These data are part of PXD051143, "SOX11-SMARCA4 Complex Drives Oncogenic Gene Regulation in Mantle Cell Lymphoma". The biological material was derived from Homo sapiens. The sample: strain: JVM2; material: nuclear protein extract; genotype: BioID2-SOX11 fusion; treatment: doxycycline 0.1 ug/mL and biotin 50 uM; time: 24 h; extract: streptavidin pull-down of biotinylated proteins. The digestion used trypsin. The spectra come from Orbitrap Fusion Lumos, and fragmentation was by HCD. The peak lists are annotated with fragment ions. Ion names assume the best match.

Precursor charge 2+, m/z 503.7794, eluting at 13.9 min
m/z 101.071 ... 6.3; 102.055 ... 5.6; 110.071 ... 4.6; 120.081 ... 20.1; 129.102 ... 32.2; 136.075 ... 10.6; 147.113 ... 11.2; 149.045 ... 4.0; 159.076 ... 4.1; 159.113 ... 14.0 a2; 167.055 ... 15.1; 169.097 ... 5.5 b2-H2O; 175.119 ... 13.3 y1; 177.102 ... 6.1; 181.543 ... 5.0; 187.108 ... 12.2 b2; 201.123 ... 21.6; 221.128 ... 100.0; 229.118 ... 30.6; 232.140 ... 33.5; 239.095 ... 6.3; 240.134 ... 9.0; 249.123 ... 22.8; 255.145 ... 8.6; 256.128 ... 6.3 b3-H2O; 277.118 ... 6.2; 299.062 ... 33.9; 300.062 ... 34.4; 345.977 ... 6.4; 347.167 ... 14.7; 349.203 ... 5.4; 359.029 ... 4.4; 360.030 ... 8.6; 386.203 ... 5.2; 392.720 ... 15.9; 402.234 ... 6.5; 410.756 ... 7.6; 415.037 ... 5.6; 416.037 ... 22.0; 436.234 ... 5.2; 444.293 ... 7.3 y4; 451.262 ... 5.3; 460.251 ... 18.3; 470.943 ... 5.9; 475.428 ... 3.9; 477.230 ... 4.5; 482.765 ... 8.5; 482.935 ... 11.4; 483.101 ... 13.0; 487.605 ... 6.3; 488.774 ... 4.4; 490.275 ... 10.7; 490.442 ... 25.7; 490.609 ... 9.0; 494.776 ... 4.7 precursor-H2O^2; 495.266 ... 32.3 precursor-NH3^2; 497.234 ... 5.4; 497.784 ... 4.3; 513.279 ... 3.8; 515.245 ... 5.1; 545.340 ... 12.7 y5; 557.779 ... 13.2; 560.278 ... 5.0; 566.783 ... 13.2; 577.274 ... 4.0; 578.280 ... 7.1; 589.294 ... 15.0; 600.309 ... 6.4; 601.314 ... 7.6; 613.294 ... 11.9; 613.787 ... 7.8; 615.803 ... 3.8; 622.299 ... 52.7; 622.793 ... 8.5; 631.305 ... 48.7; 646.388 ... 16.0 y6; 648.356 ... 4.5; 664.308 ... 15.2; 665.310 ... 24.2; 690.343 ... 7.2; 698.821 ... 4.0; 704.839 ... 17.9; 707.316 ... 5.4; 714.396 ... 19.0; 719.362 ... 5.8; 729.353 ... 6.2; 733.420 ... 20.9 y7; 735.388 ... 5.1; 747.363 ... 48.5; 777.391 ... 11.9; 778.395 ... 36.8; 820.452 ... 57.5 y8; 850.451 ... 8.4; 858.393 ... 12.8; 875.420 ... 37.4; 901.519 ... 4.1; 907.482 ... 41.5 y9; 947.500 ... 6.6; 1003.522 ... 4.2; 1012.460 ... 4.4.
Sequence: VSSSTTGLVR
Conf.: 0.99
Modifications: none; Bond coverage: 7 of 9; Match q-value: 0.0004; Protein: Calcineurin-binding protein cabin-1 (CABIN1, Q9Y6J0); Protein positions: 809-818; Measured neutral mass: 1005.544 Da
Probable co-eluting peptide: TFEEKQGTEIDGR [z=3] - y2 232.14, b2 249.12, y3 347.17, y4 460.25, y5 589.29, y6 690.34, y7 747.36, y8 875.42, y9 1003.52